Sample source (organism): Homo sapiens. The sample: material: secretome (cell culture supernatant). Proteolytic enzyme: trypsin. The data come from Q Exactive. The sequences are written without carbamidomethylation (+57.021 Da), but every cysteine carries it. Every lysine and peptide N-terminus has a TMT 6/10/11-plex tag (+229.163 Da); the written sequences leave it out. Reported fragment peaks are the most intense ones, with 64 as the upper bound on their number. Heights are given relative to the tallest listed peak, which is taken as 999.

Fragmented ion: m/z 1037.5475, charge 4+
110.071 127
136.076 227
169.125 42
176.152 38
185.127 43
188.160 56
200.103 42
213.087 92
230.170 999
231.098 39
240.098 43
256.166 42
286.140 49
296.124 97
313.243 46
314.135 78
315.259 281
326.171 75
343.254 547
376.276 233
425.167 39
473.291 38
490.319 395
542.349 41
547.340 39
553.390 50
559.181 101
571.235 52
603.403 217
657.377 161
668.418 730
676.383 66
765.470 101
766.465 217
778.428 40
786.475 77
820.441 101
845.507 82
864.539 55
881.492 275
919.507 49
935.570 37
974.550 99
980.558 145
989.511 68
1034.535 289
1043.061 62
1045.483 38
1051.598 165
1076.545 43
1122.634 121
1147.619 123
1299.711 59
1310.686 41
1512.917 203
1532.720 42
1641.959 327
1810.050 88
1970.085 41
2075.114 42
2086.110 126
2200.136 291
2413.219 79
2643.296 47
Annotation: 376.276 [y1 +K], 547.340 [y3 +NG], 676.383 [y4 +E], 989.511 [y7 +PTD], 1076.545 [y8 +S], 542.349 [b3 +AQL], 657.377 [b4 +D], 820.441 [b5 +Y], 919.507 [b6 +V], 1034.535 [b7 +D], 1147.619 [b8 +L], 1310.686 [b9 +Y], 110.071 [Imm-H], 136.076 [Imm-Y], 230.170 [whole tag]
First choice: AQLDYVDLYLIHSPMSLKPGEELSPTDENGK
Confidence: good, 90%
Mods: only the fixed ones; Calculated mass: 4146.1803 Da; Matched intensity: 30%; Organism: Homo sapiens; Residues the ladder does not order: A1-L3, L10-L23, P25-D27, N29-G30